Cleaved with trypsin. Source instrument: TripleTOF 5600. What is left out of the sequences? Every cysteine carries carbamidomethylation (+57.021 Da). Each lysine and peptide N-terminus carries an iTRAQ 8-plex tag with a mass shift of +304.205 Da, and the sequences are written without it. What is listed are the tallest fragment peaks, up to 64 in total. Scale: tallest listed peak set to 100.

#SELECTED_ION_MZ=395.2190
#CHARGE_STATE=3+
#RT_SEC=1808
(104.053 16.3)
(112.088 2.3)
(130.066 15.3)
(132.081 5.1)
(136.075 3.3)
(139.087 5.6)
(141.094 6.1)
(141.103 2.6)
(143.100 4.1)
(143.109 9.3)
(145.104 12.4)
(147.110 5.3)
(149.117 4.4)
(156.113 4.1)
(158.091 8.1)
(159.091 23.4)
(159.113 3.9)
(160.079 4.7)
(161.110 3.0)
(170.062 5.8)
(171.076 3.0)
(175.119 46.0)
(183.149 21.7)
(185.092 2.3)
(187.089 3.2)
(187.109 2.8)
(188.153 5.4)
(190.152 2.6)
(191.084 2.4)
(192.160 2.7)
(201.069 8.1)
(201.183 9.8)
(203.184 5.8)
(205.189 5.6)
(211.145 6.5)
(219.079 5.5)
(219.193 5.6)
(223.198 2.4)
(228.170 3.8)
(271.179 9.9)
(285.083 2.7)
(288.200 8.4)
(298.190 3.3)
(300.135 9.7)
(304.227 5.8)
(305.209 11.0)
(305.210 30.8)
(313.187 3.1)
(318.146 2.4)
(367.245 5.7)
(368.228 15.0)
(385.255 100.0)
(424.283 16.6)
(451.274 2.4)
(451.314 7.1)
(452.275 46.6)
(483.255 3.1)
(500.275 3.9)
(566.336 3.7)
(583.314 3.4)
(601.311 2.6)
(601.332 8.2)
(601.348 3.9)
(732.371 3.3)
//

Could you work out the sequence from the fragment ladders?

With m/z 395.2190 and charge 3+, the precursor has a neutral mass of 1182.635 Da.

y series read C-terminus first; origin at water plus a proton (19.018):
y1 175.119: +156.101 = R
y2 288.200: +113.081 = L/I
y3 385.255: +97.055 = P
y4 500.275: +115.020 = D
y5 601.332: +101.057 = T
y6 732.371: +131.039 = M
Whole peptide (MH+) minus the last y ion: 451.27 = F with the terminal +304.21

b series | from N-terminus | start H+ (1.007):
b1 452.275: +451.268 = F with the terminal +304.21
b2 583.314: +131.039 = M

Record: peptide FMTDPIR, matched; mass 1182.637 Da, calculated. These steps cannot tell L from I.

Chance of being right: 0.99
Peak annotations: 104.053 is imm(M), 158.091 is y1-17, 175.119 is y1, 183.149 is int. PI-28, 211.145 is int. PI, 271.179 is y2-17, 288.200 is y2, 305.210 is cleaved tag, 367.245 is y3-18, 368.228 is y3-17, 385.255 is y3, 424.283 is a1, 452.275 is b1, 483.255 is y4-17, 500.275 is y4, 583.314 is b2, 601.332 is y5, 732.371 is y6